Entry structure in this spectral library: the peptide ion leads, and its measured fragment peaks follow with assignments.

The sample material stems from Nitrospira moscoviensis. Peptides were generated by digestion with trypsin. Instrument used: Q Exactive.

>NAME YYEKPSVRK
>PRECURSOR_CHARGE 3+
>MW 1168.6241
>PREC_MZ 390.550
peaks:
84.0816: 28 "imm K-NH3"
86.0972: 5
91.0549: 6
97.0404: 3
97.0656: 6
101.0604: 1
101.1081: 1 "imm K"
102.0555: 2 "imm E"
107.0497: 2
110.0604: 1
110.0717: 2
111.0445: 1
111.0810: 9
114.0919: 6
115.0759: 1
119.0496: 6
120.0811: 2
122.0967: 1
124.0762: 2
125.0603: 5
127.0755: 1
128.0711: 1
129.1027: 46 "y1-H2O"
130.0868: 3 "y1-NH3"
136.0761: 86 "imm Y"
138.0918: 2
139.0759: 6
139.0862: 1
141.1026: 1
142.0867: 10
147.0445: 2
147.1134: 4 "y1"
149.0237: 26
156.1020: 3
157.0858: 1
167.0345: 5
167.0700: 4
171.0653: 2
171.1016: 3
173.0114: 1
174.1131: 10
175.1191: 3
184.0974: 34
185.0813: 20
197.0560: 2
199.0951: 1
202.0487: 1
202.1078: 100
211.0950: 1
222.1239: 2
227.0225: 1
227.1031: 1
232.0033: 2
240.1348: 9
244.9955: 5
246.0037: 2
248.1613: 1
250.0143: 3
263.0070: 19
263.0416: 3
265.1188: 5
273.0024: 4
274.0129: 2
289.0269: 1
293.1136: 2
293.6886: 3 "y5²⁺"
299.1400: 5 "a2"
304.0099: 10
305.0532: 5
305.1819: 2
330.0250: 4
355.0697: 10
357.0676: 1
357.7355: 3 "y6²⁺"
386.9100: 1
413.2532: 1 "y7-H2O²⁺"
440.2569: 1
441.7691: 2
458.2733: 9
489.3140: 2 "y4"
491.2608: 1
504.2885: 1
568.3550: 1 "y5-H2O"
569.3388: 2 "y5-NH3"
586.3686: 27 "y5"
654.3217: 2
714.4665: 3 "y6"
//
Reliability: 0.98